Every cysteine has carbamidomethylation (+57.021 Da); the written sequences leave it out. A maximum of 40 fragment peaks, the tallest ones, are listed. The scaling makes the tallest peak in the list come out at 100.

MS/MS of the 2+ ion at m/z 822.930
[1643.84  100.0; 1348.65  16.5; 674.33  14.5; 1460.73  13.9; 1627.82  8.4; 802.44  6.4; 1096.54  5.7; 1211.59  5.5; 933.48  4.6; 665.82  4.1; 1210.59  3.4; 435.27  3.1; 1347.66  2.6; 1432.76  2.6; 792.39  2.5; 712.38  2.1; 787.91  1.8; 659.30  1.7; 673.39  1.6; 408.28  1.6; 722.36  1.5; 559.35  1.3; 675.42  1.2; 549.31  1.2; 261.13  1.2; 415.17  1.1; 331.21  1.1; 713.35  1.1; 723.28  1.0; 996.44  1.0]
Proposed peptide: AILHNYMENAITVR
Posterior probability: 99%
Runners-up: none in contention
Modified residues: none
Cleavages seen: 8 of 13
From protein: Complement C3 isoform X1 (LOC106564830, A0A1S3L7F1)
Measured neutral mass: 1643.845 Da
Order taken from the database: A1-I2, A10-R14
Labelled peaks:
559.35: y5
673.39: y6 +N
802.44: y7 +E
933.48: y8 +M
1096.54: y9 +Y
1210.59: y10 +N
1347.66: y11 +H
674.33: y11^2
1460.73: y12 +L
435.27: b4
549.31: b5 +N
712.38: b6 +Y
665.82: y11-NH3^2
722.36: y12-NH3^2
415.17: int HNY

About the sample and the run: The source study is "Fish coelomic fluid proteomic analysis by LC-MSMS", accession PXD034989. Protease used: trypsin. The data come from timsTOF Pro.